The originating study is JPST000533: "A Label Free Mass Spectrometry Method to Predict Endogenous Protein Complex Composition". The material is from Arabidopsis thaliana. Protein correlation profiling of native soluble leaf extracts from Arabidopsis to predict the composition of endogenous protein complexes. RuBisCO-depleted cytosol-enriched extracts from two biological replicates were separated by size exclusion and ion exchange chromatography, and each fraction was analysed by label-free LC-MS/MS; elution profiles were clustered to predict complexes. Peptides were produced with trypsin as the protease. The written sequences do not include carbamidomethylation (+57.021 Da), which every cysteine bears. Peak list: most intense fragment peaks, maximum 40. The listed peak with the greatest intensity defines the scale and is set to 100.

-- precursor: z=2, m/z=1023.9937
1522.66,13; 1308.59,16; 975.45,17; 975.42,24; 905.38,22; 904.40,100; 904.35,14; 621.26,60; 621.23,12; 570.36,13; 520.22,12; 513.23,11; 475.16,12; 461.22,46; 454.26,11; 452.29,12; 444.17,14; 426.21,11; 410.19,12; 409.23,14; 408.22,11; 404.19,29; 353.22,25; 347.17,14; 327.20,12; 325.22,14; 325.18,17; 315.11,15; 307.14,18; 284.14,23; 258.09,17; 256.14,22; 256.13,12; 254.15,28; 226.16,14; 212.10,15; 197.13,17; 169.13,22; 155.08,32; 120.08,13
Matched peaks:
m/z 307.14: y2 +CK
m/z 404.19: y3 +P
m/z 461.22: y4 +G
m/z 621.26: y5 +C
m/z 975.42: y8 +APW
m/z 1522.66: y12
m/z 155.08: b2-H2O
m/z 212.10: b3-H2O
m/z 408.22: b5-H2O
m/z 254.15: internal GPV
m/z 256.13: internal TGP
m/z 315.11: internal CGP
m/z 353.22: internal GPVV
m/z 444.17: internal PWC
m/z 520.22: internal DFWA
Best hit: ATGPVVVDFWAPWCGPCK (90%)
Mods: only the fixed ones
Theoretical neutral mass: 2045.9492 Da
Error: +11.6 ppm
Intensity explained: 43%
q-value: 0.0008